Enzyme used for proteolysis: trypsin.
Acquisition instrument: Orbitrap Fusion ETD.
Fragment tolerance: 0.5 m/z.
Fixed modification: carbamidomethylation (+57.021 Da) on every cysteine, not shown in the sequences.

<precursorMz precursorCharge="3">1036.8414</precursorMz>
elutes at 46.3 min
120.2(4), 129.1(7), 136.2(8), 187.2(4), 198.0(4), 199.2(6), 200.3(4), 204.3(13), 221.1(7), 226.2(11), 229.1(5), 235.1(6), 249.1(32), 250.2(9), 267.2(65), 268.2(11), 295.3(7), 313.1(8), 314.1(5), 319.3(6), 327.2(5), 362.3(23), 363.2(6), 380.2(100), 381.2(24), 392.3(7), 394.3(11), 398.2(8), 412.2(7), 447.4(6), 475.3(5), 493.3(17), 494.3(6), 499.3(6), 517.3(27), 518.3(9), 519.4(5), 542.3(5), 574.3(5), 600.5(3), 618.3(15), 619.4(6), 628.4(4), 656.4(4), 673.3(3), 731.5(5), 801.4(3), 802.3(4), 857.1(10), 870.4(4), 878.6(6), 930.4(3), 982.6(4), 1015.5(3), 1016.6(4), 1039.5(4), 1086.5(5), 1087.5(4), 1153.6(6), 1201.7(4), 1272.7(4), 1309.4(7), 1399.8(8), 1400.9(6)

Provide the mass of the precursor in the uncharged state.
Using (m/z − 1.00728) × 3, the mass is 3107.502 Da.

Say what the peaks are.
y2 +GK = 204.3, y3 +D = 319.3, y5 +PT = 517.3, y6 +T = 618.3, y7 +I = 731.5, y8 +F = 878.6, y9 +H = 1015.5, y10 +A = 1086.5, y11 +D = 1201.7, y12 +A = 1272.7, b2 +EH = 267.2, b3 +I = 380.2, b4 +I = 493.3, y1-H2O = 129.1, y2-NH3 = 187.2, y5-H2O = 499.3, b2-H2O = 249.1, b3-H2O = 362.3, b4-H2O = 475.3, b7-H2O++ = 394.3, immonium F = 120.2, b3-H2O isotope = 363.2, b3 isotope = 381.2, b4 isotope = 494.3, y5 isotope = 518.3, y6 isotope = 619.4, y10 isotope = 1087.5

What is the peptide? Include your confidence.
EHIIPQSVFNEQSPMVADAHFITPTDGK
Match probability: 0.99

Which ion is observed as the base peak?
What appears at m/z 380.2 is b3, namely the first 3 residues (EHI), charge 1+.

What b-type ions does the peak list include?
b2, b3 and b4.